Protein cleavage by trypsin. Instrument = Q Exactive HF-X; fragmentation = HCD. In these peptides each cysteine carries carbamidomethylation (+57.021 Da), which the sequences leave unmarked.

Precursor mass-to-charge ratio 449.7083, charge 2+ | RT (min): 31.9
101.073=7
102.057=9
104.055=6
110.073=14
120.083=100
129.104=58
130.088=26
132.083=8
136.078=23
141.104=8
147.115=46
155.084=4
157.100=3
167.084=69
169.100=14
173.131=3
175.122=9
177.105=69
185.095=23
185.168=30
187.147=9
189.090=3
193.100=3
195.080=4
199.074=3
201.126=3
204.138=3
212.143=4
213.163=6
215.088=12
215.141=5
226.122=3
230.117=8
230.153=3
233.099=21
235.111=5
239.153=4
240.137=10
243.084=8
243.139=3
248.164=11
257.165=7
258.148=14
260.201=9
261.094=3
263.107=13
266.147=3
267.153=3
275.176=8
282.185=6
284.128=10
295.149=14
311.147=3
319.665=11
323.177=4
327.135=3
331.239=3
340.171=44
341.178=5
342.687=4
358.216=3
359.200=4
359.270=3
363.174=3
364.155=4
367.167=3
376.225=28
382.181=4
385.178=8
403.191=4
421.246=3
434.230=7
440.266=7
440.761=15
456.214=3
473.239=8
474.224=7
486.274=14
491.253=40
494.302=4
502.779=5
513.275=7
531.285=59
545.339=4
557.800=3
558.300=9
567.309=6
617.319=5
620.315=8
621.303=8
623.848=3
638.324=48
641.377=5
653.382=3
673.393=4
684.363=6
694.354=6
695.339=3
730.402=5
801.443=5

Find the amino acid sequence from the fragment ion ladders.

A neutral mass of 897.402 Da follows from the precursor at m/z 449.7083 with charge 2+.

Here is the y series, read from the C-terminus and starting from water plus a proton (19.018):
y1 147.115: +128.097 = K
y2 275.176: +128.061 = Q
y3 376.225: +101.049 = T
y4 491.253: +115.028 = D
y5 638.324: +147.071 = F
How far from the last y ion to MH+? 260.09 = perhaps E + M (order unknown)

Partial sequence: [gap 260.09]FDTQK.

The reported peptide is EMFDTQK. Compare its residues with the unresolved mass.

EM accounts for the 260.09 gap (calc. 260.083).
Calculated mass 897.390 Da; observed 897.402 Da.

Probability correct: 99%
Annotated peaks: 120.08 (F immonium), 129.10 (y1-18), 638.32 (y5), 147.12 (y1), 491.25 (y4), 376.23 (y3), 130.09 (y1-17), 233.10 (a2), 258.15 (y2-17), 319.67 (y5^2+), 102.06 (a1), 275.18 (y2), 473.24 (y4-18), 621.30 (y5-17), 243.08 (b2-18), 620.32 (y5-18), 257.17 (y2-18), 474.22 (y4-17), 101.07 (Q immonium), 104.06 (M immonium), 359.20 (y3-17), 364.16 (int. FDT), 261.09 (b2), 358.22 (y3-18)